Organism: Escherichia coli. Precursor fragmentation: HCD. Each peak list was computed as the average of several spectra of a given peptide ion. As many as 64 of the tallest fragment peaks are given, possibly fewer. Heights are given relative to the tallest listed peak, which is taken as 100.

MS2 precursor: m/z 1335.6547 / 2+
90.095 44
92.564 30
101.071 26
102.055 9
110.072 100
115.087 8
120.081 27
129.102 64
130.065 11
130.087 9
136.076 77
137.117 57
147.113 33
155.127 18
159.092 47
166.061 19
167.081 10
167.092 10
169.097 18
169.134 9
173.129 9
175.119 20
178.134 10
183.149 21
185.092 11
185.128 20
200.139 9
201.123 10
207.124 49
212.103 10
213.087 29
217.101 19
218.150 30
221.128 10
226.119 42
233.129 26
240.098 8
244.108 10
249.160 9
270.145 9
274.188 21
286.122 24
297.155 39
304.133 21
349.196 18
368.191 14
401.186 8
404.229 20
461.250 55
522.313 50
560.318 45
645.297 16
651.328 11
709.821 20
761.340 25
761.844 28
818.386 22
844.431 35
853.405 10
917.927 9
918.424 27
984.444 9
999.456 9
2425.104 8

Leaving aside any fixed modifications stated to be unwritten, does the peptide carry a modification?
No, none to report.

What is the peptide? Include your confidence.
ICSIPHPSYHEEQLAEYIVGWAK (confidence 0.99)

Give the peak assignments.
Imm-Q (101.071); Imm-E (102.055); Imm-H (110.072); y1-H2O (129.102); y1-NH3 (130.087); Imm-Y (136.076); y1 (147.113); Imm-W (159.092); internal PS-H2O (167.081); internal PS (185.092); internal LA (185.128); y2-H2O (200.139); y2-NH3 (201.123); b2 (217.101); y2 (218.150); internal GW (244.108); b3-H2O (286.122); b3 (304.133); internal CSIP (401.186); y3 (404.229); y4 (461.250); y5 (560.318); b6 (651.328); b13^2 (761.340); b13^2 iso1 (761.844); b15^2 (853.405); b16^2 (917.927); b17^2 (999.456)

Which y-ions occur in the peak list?
y1, y2, y3, y4 and y5.